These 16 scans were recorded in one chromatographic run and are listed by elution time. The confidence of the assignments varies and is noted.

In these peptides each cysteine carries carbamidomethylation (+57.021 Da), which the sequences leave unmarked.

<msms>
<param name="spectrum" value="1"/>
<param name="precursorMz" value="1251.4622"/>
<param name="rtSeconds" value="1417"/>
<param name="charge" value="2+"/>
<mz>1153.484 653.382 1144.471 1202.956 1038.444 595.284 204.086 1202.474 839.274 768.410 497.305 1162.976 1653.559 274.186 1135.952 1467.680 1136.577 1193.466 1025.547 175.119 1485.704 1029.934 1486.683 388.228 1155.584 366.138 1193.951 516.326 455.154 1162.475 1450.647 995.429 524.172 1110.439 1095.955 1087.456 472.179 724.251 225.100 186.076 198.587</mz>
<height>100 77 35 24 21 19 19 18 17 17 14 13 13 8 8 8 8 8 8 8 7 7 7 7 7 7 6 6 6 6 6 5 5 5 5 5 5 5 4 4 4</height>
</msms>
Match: DDSHS(ph)AEDS(ph)EDEKEDHKNVR - 90%; else DDS(ph)HSAEDS(ph)EDEKEDHKNVR - 5%
Positional isomers that this scan does not fully resolve.
Explained intensity: 37% | Neutral mass: 2500.910 Da
Fragment assignments (top candidate): y_1 (175.12), y_2 (274.19), y_3 (388.23), y_4 (516.33), y_5 (653.38), y_6 (768.41), y_8 (1025.55), y_19^2+ (1193.95), b_4 (455.15), y_9-H2O (1136.58), y_12-H3PO4 (1467.68), y_18-H3PO4^2+ (1087.46), b_5-H3PO4 (524.17), b_7-H3PO4 (724.25), b_8-H3PO4 (839.27), precursor-H3PO4^2+ (1202.47)

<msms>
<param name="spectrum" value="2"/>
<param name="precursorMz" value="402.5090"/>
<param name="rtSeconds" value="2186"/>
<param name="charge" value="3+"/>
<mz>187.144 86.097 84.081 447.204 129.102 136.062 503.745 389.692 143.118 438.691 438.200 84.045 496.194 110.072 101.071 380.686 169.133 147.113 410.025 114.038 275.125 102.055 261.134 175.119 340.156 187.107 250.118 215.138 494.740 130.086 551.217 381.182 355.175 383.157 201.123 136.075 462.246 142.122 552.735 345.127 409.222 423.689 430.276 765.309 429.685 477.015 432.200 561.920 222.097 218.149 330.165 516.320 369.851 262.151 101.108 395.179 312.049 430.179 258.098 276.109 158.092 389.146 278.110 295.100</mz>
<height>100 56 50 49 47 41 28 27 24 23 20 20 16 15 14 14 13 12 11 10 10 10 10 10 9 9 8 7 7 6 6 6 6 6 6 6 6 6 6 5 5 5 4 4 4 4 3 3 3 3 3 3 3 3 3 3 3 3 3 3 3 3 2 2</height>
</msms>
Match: TIDVFDGS(ph)SGK - 65%; else TIDVFDGSS(ph)GK - 30%
Positional isomers that this scan does not fully resolve.
Protein match: DNA damage-binding protein 2 (Ddb2, A0A8I5ZXK9) | Location: 430-440 | Neutral mass: 1204.505 Da
Fragment assignments (top candidate): y_1 (147.11), y_5^2+ (258.10), y_7^2+ (389.15), y_9^2+ (496.19), y_10^2+ (552.74), b_2 (215.14), b_3 (330.17), y_1-H2O (129.10), y_1-NH3 (130.09), y_2-NH3 (187.11), y_7-H3PO4^2+ (340.16), y_8-H3PO4^2+ (389.69), y_9-H3PO4^2+ (447.20), y_10-H3PO4^2+ (503.75), a_2 (187.14), precursor-H3PO4^3+ (369.85), Imm-K-NH3 (84.08), Imm-L/I (86.10), Imm-K (101.11)

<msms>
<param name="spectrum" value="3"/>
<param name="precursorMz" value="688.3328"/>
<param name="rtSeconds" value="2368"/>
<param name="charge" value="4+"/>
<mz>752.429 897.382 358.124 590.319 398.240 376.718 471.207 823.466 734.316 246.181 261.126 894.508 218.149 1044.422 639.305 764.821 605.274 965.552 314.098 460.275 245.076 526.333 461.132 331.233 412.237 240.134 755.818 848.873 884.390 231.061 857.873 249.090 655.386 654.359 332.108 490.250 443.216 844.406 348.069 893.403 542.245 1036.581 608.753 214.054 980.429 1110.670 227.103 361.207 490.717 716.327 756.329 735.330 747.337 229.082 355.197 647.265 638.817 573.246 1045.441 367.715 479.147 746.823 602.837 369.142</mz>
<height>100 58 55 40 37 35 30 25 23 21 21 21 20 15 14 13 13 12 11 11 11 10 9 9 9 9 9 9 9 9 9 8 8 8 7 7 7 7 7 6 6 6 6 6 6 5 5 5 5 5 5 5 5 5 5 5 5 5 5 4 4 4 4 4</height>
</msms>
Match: EGS(ph)PLHKQSSGPSSSPAAAAAPEKPGPK - 35%; else EGSPLHKQSSGPSSS(ph)PAAAAAPEKPGPK - 25%; else EGSPLHKQSS(ph)GPSSSPAAAAAPEKPGPK - 10%; else EGSPLHKQS(ph)SGPSSSPAAAAAPEKPGPK - 10%
Positional isomers that this scan does not fully resolve.
Neutral mass: 2749.302 Da
Fragment assignments (top candidate): y_4 (398.24), y_5 (526.33), y_7 (752.43), y_7^2+ (376.72), y_8 (823.47), y_8^2+ (412.24), y_9 (894.51), y_10 (965.55), y_11 (1036.58), y_13^2+ (602.84), b_17^2+ (857.87), b_18^2+ (893.40), y_7-H2O^2+ (367.72), b_15-H2O^2+ (764.82), b_17-H2O^2+ (848.87), b_18-H3PO4^2+ (844.41), b_18-H2O^2+ (884.39), internal-PAA (240.13), internal-PEK (355.20)

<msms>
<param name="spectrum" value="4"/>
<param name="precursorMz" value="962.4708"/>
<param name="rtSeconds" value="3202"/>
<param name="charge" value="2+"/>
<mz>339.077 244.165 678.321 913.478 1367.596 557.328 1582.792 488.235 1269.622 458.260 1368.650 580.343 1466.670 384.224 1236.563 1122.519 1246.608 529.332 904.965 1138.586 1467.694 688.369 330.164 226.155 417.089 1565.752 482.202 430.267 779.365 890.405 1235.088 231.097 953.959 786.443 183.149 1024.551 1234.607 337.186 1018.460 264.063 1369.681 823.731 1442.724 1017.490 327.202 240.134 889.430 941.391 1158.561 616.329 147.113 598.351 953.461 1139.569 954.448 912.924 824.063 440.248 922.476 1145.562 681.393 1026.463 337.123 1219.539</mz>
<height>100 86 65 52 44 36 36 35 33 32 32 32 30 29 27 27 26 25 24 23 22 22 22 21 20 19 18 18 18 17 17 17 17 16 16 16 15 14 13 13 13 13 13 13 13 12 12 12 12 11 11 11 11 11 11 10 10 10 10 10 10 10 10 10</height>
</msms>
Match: KTEVVMNSQQTPVGT(ph)PK - 99%
Explained intensity: 64% | Neutral mass: 1922.927 Da
Fragment assignments: y_1 (147.11), y_2 (244.17), y_4 (482.20), y_6 (678.32), y_7 (779.37), y_10 (1122.52), y_11 (1236.56), y_12 (1367.60), y_13 (1466.67), y_14 (1565.75), b_4 (458.26), b_5 (557.33), b_6 (688.37), b_10 (1145.56), b_11 (1246.61), b_13 (1442.72), y_2-H2O (226.16), y_3-H3PO4 (327.20), y_4-H3PO4 (384.22), y_6-H3PO4 (580.34), y_7-H3PO4 (681.39), y_8-NH3 (890.41), y_9-NH3 (1018.46), y_10-H3PO4 (1024.55), y_11-H3PO4 (1138.59), y_11-NH3 (1219.54), y_12-H3PO4 (1269.62), b_4-H2O (440.25), b_15-H3PO4 (1582.79), a_4 (430.27), a_5 (529.33), precursor-H3PO4^2+ (913.48), precursor-H2O^2+ (953.46), precursor-NH3^2+ (953.96), internal-TE (231.10), internal-TEV (330.16)

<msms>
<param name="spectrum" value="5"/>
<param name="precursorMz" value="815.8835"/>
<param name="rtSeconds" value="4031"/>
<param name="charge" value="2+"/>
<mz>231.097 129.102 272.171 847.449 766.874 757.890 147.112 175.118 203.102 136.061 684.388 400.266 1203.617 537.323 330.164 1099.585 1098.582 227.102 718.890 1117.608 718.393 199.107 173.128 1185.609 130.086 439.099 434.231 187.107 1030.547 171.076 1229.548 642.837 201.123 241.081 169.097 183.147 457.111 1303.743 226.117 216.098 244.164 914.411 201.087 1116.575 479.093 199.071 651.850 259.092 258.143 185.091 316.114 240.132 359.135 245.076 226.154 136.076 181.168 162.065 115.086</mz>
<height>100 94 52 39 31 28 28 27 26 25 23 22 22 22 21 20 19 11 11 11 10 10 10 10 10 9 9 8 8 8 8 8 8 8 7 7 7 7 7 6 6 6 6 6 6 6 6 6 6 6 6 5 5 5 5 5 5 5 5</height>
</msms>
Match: TEVSS(ph)SIYFHKPR - 55%; else TEVS(ph)SSIYFHKPR - 25%; else TEVSSS(ph)IYFHKPR - 20%
Positional isomers that this scan does not fully resolve.
Protein match: G-protein coupled receptors family 1 profile domain-containing protein (EGK_01804, A0A8J8YNU6) | Location: 457-469 | Neutral mass: 1629.752 Da
Fragment assignments (top candidate): y_1 (175.12), y_2 (272.17), y_3 (400.27), y_4 (537.32), y_5 (684.39), y_6 (847.45), b_2 (231.10), b_3 (330.16), y_8-NH3 (1030.55), y_10-H3PO4 (1203.62), y_11-H3PO4^2+ (651.85), a_2 (203.10), internal-VS-H2O (169.10), internal-SI-CO (173.13), internal-VS (187.11), internal-SI (201.12), internal-KP (226.15), Imm-Y (136.08)

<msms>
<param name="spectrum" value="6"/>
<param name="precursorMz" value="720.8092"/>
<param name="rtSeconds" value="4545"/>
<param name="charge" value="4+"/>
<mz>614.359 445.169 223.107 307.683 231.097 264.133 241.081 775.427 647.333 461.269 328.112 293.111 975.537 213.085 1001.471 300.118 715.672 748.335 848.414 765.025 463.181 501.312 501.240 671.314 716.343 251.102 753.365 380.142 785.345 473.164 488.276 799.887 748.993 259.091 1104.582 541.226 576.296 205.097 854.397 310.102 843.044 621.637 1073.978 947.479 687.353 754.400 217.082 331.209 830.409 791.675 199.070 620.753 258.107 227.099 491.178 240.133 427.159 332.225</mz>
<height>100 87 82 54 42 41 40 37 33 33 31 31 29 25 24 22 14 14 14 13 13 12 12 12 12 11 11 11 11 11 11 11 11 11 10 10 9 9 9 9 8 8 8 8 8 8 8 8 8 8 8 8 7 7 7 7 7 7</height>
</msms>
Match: EESYES(ph)SGEHESLTMESLKADEGKK - 20%; else EESYESS(ph)GEHESLTMESLKADEGKK - 20%; else EESYESSGEHES(ph)LTMESLKADEGKK - 20%; else EES(ph)YESSGEHESLTMESLKADEGKK - 15%
Positional isomers that this scan does not fully resolve.
Neutral mass: 2879.208 Da
Fragment assignments (top candidate): y_3 (332.23), y_4 (461.27), y_5 (576.30), y_6 (647.33), y_7 (775.43), y_9 (975.54), y_9^2+ (488.28), y_10 (1104.58), y_20^3+ (748.34), b_2 (259.09), b_2-H2O (241.08), b_3-H2O (328.11), b_4-H2O (491.18), a_2 (231.10), internal-ESY (380.14)

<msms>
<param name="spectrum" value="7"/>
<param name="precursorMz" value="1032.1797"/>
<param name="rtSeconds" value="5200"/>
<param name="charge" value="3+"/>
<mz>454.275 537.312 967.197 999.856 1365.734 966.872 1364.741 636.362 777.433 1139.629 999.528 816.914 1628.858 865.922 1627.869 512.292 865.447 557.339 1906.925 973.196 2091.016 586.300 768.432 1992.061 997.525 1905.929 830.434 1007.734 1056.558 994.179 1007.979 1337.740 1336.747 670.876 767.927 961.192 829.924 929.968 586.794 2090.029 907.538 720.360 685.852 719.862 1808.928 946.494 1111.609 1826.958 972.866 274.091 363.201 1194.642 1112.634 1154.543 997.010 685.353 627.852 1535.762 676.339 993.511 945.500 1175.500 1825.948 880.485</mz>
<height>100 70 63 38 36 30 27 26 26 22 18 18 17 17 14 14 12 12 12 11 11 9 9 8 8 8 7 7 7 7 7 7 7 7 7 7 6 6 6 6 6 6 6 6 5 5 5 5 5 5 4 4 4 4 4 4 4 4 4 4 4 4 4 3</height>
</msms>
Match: AAAAARPPAPPPAPQPPS(ph)PTPS(ph)PPRPTLAR - 90%
Explained intensity: 63% | Neutral mass: 3093.517 Da
Fragment assignments: y_5 (557.34), y_8 (907.54), y_8^2+ (454.28), y_10^2+ (586.30), y_12^2+ (685.35), b_6 (512.29), b_9 (777.43), b_13 (1139.63), b_15 (1364.74), y_10-H3PO4^2+ (537.31), y_12-H3PO4^2+ (636.36), y_12-H2O^2+ (676.34), y_13-H3PO4^2+ (719.86), y_14-H3PO4 (1535.76), y_15-H3PO4^2+ (816.91), b_18-H3PO4 (1627.87), b_20-H3PO4 (1825.95), b_20-H2O (1905.93), b_20-NH3 (1906.93), b_22-H3PO4 (2090.03), a_15 (1336.75), precursor-H3PO4^3+ (999.53), internal-PPAP (363.20), y_12^2+ isotope (685.85), y_13-H3PO4^2+ isotope (720.36), precursor-H3PO4^3+ isotope (999.86), a_15 isotope (1337.74), b_15 isotope (1365.73), b_20-H3PO4 isotope (1826.96), b_22-H3PO4 isotope (2091.02)

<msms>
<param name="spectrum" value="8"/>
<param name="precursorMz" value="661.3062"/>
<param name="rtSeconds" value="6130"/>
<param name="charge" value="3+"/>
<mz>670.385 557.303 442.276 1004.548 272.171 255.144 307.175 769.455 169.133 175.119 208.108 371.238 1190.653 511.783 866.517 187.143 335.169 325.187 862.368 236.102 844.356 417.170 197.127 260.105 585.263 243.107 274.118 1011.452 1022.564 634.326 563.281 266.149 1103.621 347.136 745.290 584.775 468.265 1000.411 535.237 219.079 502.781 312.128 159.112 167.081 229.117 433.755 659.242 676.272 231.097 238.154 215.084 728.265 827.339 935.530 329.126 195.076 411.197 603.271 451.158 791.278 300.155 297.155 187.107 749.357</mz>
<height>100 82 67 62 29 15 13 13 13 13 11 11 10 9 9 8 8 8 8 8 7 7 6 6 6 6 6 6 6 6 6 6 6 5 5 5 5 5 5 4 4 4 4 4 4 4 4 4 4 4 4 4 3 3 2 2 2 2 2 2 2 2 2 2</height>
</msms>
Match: AGMSSNQSVSS(ph)PVLDAVPR - 90%; else AGMSSNQSVS(ph)SPVLDAVPR - 5%
Positional isomers that this scan does not fully resolve.
Explained intensity: 65% | Neutral mass: 1980.897 Da
Fragment assignments (top candidate): y_1 (175.12), y_2 (272.17), y_3 (371.24), y_4 (442.28), y_5 (557.30), y_6 (670.39), y_7 (769.46), y_8^2+ (433.76), b_3 (260.11), b_4 (347.14), b_7 (676.27), b_9 (862.37), y_2-NH3 (255.14), y_9-H3PO4 (935.53), y_9-H3PO4^2+ (468.27), y_10-H3PO4 (1022.56), y_10-H3PO4^2+ (511.78), b_4-H2O (329.13), b_7-NH3 (659.24), b_8-H2O (745.29), b_9-H2O (844.36), internal-SV-CO (159.11), internal-PV-CO (169.13), internal-SV (187.11), internal-PV (197.13), internal-MS (219.08), internal-LD (229.12), internal-NQ (243.11), internal-LDA (300.16), internal-SSNQ (417.17), internal-VSS(ph)P (451.16)

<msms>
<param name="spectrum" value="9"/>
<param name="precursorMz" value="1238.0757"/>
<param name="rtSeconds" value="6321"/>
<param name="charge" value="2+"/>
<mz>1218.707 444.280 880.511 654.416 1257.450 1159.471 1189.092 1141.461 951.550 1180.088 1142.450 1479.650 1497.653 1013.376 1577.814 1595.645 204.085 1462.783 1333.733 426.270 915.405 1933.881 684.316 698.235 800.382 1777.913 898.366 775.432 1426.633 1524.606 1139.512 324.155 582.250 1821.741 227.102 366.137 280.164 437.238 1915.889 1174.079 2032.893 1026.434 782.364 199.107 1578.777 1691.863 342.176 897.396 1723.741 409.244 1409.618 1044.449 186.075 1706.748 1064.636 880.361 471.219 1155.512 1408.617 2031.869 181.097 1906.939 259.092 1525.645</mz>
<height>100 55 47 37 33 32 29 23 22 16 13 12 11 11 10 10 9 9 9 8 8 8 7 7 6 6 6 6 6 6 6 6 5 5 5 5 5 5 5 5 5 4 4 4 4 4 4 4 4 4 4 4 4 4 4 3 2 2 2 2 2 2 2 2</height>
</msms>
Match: KGSS(ph)EESLDEDPGLAPEPLPTVK - 65%; else KGS(ph)SEESLDEDPGLAPEPLPTVK - 35%
Positional isomers that this scan does not fully resolve.
Neutral mass: 2474.137 Da
Fragment assignments (top candidate): y_4 (444.28), y_6 (654.42), y_8 (880.51), y_9 (951.55), y_10 (1064.64), y_12 (1218.71), y_13 (1333.73), y_14 (1462.78), y_15 (1577.81), y_17 (1777.91), y_18 (1906.94), b_6 (698.24), b_8 (898.37), b_9 (1013.38), b_11 (1257.45), b_14 (1524.61), b_15 (1595.65), b_17 (1821.74), b_19 (2031.87), y_4-H2O (426.27), b_4-H3PO4 (342.18), b_5-H3PO4 (471.22), b_8-H3PO4 (800.38), b_9-H3PO4 (915.41), b_10-H3PO4 (1044.45), b_11-H3PO4 (1159.47), b_14-H3PO4 (1426.63), b_15-H3PO4 (1497.65), b_17-H3PO4 (1723.74), b_19-H3PO4 (1933.88), precursor-H3PO4^2+ (1189.09), internal-PT-H2O (181.10), internal-PT (199.11), internal-PE (227.10), internal-EE (259.09), internal-PEP (324.16), internal-PLPT (409.24), internal-PEPL (437.24)

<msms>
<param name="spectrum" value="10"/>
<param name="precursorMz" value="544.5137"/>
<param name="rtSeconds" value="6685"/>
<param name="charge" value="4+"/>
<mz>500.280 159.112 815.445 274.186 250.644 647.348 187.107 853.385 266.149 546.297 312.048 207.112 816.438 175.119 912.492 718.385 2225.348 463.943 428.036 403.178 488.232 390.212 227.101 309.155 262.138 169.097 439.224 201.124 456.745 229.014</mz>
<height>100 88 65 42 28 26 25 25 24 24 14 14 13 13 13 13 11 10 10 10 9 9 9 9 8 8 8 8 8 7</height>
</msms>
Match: SVATGPMT(ph)PQAAAPPAFPEVR - 70%; else SVAT(ph)GPMTPQAAAPPAFPEVR - 15%
Positional isomers that this scan does not fully resolve.
Protein match: G protein-regulated inducer of neurite outgrowth 1 (GPRIN1, H9FPJ5) | Location: 875-895 | Neutral mass: 2174.026 Da
Fragment assignments (top candidate): y_1 (175.12), y_2 (274.19), y_4 (500.28), y_4^2+ (250.64), y_5 (647.35), y_6 (718.39), y_7 (815.45), y_8 (912.49), y_8^2+ (456.75), b_2 (187.11), b_2-H2O (169.10), a_2 (159.11), internal-PE (227.10), internal-APP (266.15)

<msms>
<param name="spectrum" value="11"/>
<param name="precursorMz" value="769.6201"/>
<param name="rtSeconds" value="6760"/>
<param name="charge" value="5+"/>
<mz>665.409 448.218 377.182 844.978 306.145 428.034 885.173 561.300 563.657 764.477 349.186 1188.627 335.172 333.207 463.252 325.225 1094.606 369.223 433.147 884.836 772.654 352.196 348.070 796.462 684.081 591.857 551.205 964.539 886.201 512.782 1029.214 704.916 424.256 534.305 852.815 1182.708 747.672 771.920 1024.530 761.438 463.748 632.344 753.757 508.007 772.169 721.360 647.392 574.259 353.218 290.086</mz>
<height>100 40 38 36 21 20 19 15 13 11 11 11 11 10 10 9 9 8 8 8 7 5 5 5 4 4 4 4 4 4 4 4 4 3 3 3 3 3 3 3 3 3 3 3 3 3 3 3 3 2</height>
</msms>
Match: (pyro)-QPPAALAKPPGT(ph)PPSLGTSPVKPPSPGAPALHVPAKPPR - 45%; else (pyro)-QPPAALAKPPGTPPSLGTS(ph)PVKPPSPGAPALHVPAKPPR - 30%; else (pyro)-QPPAALAKPPGTPPS(ph)LGTSPVKPPSPGAPALHVPAKPPR - 5%
Positional isomers that this scan does not fully resolve.
Protein match: Caskin-1 (CASKIN1, F6QHA2) | Location: 1306-1344 | Neutral mass: 3843.064 Da
Fragment assignments (top candidate): y_3 (369.22), y_6 (665.41), y_6^2+ (333.21), y_7 (764.48), y_11 (1182.71), y_11^2+ (591.86), y_16^2+ (796.46), y_17^2+ (844.98), y_17^3+ (563.66), y_27^3+ (884.84), b_3 (306.15), b_4 (377.18), b_5 (448.22), b_6 (561.30), b_7 (632.34), y_3-NH3 (352.20), b_12-H3PO4 (1094.61), a_4 (349.19), internal-PVK (325.23), internal-PAAL (353.22), internal-PAALA (424.26), internal-PPGT(ph) (433.15), y_27^3+ isotope (885.17)

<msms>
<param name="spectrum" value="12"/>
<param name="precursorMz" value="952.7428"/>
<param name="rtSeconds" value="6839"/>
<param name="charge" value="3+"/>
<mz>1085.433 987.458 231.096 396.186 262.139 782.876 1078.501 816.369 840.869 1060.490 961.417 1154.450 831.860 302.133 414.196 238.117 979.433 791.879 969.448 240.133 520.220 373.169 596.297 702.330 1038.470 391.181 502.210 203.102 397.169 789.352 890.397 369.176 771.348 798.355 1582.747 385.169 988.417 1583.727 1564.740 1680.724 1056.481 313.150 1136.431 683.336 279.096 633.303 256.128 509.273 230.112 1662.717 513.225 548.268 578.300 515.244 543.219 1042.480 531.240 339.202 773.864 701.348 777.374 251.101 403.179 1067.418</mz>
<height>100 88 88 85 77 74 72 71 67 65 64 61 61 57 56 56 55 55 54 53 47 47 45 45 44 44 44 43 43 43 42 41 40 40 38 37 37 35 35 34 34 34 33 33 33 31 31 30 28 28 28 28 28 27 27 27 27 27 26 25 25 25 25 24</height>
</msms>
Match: TEATQGLDYVPSAGTIS(ph)PTSS(ph)LEEDK - 70%; else TEATQGLDYVPSAGTIS(ph)PTS(ph)SLEEDK - 20%
Positional isomers that this scan does not fully resolve.
Neutral mass: 2855.207 Da
Fragment assignments (top candidate): y_2 (262.14), y_3 (391.18), y_4 (520.22), y_5 (633.30), y_9 (1085.43), y_9^2+ (543.22), b_2 (231.10), b_3 (302.13), b_4 (403.18), b_5 (531.24), b_7 (701.35), b_8 (816.37), b_9 (979.43), b_10 (1078.50), y_3-H2O (373.17), y_4-H2O (502.21), y_6-H3PO4 (702.33), y_7-H3PO4 (789.35), y_8-H3PO4 (890.40), y_9-H3PO4 (987.46), y_9-H2O (1067.42), y_10-H3PO4 (1154.45), y_16-H3PO4 (1680.72), y_16-H3PO4^2+ (840.87), b_4-H2O (385.17), b_5-H2O (513.23), b_7-H2O (683.34), b_8-H2O (798.36), b_9-H2O (961.42), b_10-H2O (1060.49), a_2 (203.10), internal-TQ (230.11), internal-PSA-H2O (238.12), internal-DY-CO (251.10), internal-PSA (256.13), internal-DY (279.10), internal-PSAG (313.15), internal-QGLD (414.20)

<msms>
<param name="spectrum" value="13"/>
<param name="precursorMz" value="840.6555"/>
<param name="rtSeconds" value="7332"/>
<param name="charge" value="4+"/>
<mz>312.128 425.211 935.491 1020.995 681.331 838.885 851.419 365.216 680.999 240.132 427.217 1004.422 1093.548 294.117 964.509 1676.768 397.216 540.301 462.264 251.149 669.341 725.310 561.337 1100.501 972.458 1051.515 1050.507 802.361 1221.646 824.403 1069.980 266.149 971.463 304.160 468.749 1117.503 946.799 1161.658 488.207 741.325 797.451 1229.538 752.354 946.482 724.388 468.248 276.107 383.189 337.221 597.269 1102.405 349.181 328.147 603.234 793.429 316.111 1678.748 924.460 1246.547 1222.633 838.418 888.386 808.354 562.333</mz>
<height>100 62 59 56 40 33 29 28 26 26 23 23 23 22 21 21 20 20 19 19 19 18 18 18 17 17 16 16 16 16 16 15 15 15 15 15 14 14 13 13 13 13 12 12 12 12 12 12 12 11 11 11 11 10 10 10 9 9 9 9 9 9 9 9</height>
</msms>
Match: SSHLPTEVIEKPPAVPVSFEISDAKDDS(ph)ER - 99%
Explained intensity: 58% | Neutral mass: 3358.593 Da
Fragment assignments: y_2 (304.16), y_9 (1102.41), y_19^2+ (1069.98), b_3 (312.13), b_4 (425.21), b_7 (752.35), b_8 (851.42), b_9 (964.51), b_10 (1093.55), b_11 (1221.65), b_15^2+ (793.43), y_4-H3PO4 (488.21), y_5-H3PO4 (603.23), y_7-H3PO4 (802.36), y_9-H3PO4 (1004.42), y_10-H3PO4 (1117.50), y_11-H3PO4 (1246.55), y_15-H3PO4 (1676.77), y_15-H3PO4^2+ (838.89), y_18-H3PO4^2+ (972.46), y_19-H3PO4^2+ (1021.00), b_3-H2O (294.12), b_9-H2O (946.48), a_4 (397.22), internal-HL (251.15), internal-PPA (266.15), internal-PTE (328.15), internal-PPAV (365.22), internal-PTEV (427.22), internal-PTEVI (540.30), internal-PTEVIE (669.34)
Likely interfering peptide: TDLNPDNLQGGDDLDPNYVLSSR, charge 3, m/z 840.06; its peaks: y_3 (349.18), y_4 (462.26), y_5 (561.34), y_8 (935.49)

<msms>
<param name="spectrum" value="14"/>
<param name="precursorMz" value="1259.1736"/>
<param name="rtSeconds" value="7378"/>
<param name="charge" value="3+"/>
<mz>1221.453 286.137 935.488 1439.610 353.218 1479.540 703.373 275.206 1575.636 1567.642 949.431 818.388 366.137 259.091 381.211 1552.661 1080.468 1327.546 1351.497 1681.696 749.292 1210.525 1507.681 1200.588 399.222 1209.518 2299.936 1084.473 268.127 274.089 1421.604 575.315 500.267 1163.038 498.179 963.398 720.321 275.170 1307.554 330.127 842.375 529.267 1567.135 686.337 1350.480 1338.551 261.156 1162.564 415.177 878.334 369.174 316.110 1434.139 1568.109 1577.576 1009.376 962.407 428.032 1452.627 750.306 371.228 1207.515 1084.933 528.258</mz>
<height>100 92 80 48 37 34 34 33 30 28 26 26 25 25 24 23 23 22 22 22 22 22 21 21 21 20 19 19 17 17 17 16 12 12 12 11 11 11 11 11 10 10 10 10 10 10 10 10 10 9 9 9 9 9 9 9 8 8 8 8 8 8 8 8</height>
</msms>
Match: EGVIEPDTDS(ph)PQEMGDENAEITEEMMDQANDKK - 80%; else EGVIEPDT(ph)DSPQEMGDENAEITEEMMDQANDKK - 5%
Positional isomers that this scan does not fully resolve.
Neutral mass: 3774.499 Da
Fragment assignments (top candidate): y_2 (275.21), y_5 (575.32), y_6 (703.37), y_7 (818.39), y_8 (949.43), y_9 (1080.47), y_10 (1209.52), y_11 (1338.55), y_12 (1439.61), y_12^2+ (720.32), y_13 (1552.66), y_14 (1681.70), y_19^2+ (1084.47), b_3 (286.14), b_4 (399.22), b_5 (528.26), y_6-NH3 (686.34), y_12-H2O (1421.60), y_28-H3PO4^2+ (1575.64), b_3-H2O (268.13), b_4-H2O (381.21), b_15-H3PO4 (1567.64), a_4 (371.23), a_5 (500.27), y_10 isotope (1210.53)

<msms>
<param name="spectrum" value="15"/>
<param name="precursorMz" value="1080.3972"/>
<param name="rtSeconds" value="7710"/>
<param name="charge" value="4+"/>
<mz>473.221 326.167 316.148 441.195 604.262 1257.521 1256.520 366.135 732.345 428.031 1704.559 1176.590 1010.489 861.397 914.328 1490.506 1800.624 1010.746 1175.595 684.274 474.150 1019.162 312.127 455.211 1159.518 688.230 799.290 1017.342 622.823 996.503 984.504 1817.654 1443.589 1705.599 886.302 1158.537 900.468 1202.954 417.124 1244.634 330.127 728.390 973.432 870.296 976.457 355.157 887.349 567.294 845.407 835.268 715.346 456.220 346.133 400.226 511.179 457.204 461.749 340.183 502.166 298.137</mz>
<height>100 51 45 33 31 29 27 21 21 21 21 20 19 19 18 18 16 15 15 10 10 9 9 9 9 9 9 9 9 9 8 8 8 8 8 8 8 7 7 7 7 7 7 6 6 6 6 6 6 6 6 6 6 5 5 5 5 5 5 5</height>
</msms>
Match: FSEM(ox)M(ox)NNMGGDEDVDLPEVDGADDDSQDS(ph)DDEKMPDLE - 60%; else FSEM(ox)M(ox)NNMGGDEDVDLPEVDGADDDS(ph)QDSDDEKMPDLE - 20%; else FSEM(ox)MNNM(ox)GGDEDVDLPEVDGADDDS(ph)QDSDDEKMPDLE - 5%
Positional isomers that this scan does not fully resolve.
Protein match: Prostaglandin E synthase 3 (PTGES3, A0A1D5QBR2) | Location: 144-181 | Neutral mass: 4317.560 Da
Fragment assignments (top candidate): y_4 (473.22), y_5 (604.26), y_7 (861.40), b_4 (511.18), b_7 (886.30), b_8 (1017.34), b_15 (1704.56), b_16 (1817.65), y_4-H2O (455.21), b_3-H2O (346.13), b_16-NH3 (1800.62), internal-DLP (326.17), internal-DVD (330.13), internal-LPE (340.18), internal-GDED (417.12), internal-PEVD (441.20)

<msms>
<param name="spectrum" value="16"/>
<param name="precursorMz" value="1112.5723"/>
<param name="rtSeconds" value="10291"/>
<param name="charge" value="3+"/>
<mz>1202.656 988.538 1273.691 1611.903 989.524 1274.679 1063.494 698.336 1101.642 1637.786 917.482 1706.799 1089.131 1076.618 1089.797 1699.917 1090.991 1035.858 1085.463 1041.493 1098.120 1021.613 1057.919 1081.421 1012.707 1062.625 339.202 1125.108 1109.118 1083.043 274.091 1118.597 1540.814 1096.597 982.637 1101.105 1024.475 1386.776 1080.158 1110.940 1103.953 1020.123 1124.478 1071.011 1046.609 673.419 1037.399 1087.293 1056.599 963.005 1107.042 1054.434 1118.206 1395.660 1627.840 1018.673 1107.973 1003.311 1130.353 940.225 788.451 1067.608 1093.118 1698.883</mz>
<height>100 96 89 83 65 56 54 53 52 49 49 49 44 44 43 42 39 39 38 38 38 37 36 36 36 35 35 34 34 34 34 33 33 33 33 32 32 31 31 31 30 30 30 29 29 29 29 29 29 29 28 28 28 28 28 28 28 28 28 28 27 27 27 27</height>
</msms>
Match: RLSNVSSSGS(ph)INLLESPQLATLAEDVTAALAK - 35%; else RLSNVS(ph)SSGSINLLESPQLATLAEDVTAALAK - 15%; else RLSNVSS(ph)SGSINLLESPQLATLAEDVTAALAK - 15%; else RLSNVSSS(ph)GSINLLESPQLATLAEDVTAALAK - 15%
Positional isomers that this scan does not fully resolve.
Neutral mass: 3334.695 Da
Fragment assignments (top candidate): y_7 (673.42), y_8 (788.45), y_9 (917.48), y_10 (988.54), y_12 (1202.66), y_13 (1273.69), y_14 (1386.78), y_16 (1611.90), b_13 (1395.66), b_13^2+ (698.34), b_15 (1637.79), b_16-H2O (1706.80), internal-PQL (339.20)

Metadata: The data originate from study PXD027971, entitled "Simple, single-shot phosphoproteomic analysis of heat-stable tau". Species listed for the study: Macaca mulatta and Rattus norvegicus. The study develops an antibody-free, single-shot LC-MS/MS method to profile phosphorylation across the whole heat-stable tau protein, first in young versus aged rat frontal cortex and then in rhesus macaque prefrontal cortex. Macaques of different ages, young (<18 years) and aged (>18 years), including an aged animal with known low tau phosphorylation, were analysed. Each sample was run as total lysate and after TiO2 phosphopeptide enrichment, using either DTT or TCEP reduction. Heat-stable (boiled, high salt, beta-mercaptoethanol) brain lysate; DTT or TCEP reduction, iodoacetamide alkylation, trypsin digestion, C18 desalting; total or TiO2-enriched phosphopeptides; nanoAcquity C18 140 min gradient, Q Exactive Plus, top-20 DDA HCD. The sample: material: dorsolateral prefrontal cortex; time: 7 years of age; age group: young; extract: heat-stable fraction, TiO2 phosphopeptide enrichment. Proteolysis was carried out with trypsin.